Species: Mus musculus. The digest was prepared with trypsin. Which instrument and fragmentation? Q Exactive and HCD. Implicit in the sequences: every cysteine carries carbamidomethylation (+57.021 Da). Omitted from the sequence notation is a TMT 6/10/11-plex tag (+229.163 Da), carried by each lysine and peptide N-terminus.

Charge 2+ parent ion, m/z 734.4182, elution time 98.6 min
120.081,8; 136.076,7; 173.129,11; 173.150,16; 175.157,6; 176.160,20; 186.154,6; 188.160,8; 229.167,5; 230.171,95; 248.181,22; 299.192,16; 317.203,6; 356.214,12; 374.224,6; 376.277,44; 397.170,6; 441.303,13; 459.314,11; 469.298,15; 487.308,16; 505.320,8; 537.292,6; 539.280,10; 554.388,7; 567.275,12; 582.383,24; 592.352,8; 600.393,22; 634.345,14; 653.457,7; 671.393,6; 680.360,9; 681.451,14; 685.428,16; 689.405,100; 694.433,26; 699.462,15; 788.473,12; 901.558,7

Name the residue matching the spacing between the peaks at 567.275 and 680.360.
The spacing comes out at 113.085. That corresponds to leucine or isoleucine (L/I), residue mass 113.084.

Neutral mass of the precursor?
With 1.00728 as the proton mass, (m/z − 1.00728) × 2 = 1466.822 Da.

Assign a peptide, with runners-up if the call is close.
S[Phospho]GILVPSEK (confident, 99%)

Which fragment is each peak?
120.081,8 [?]; 136.076,7 [?]; 173.129,11 [?]; 173.150,16 [?]; 175.157,6 [?]; 176.160,20 [?]; 186.154,6 [?]; 188.160,8 [?]; 229.167,5 [?]; 230.171,95 [cleaved tag]; 248.181,22 [?]; 299.192,16 [?]; 317.203,6 [?]; 356.214,12 [b2-H3PO4]; 374.224,6 [?]; 376.277,44 [y1]; 397.170,6 [b1]; 441.303,13 [?]; 459.314,11 [?]; 469.298,15 [b3-H3PO4]; 487.308,16 [y2-H2O]; 505.320,8 [y2]; 537.292,6 [?]; 539.280,10 [a3]; 554.388,7 [?]; 567.275,12 [b3]; 582.383,24 [b4-H3PO4]; 592.352,8 [y3]; 600.393,22 [?]; 634.345,14 [?]; 653.457,7 [?]; 671.393,6 [y4-H2O]; 680.360,9 [b4]; 681.451,14 [b5-H3PO4]; 685.428,16 [parent-H3PO4++]; 689.405,100 [y4]; 694.433,26 [?]; 699.462,15 [?]; 788.473,12 [y5]; 901.558,7 [y6]

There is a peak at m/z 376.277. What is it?
m/z 376.277 is assigned as y1, that is, the last residue (K), charge 1+.

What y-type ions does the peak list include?
y1, y2, y3, y4, y5 and y6.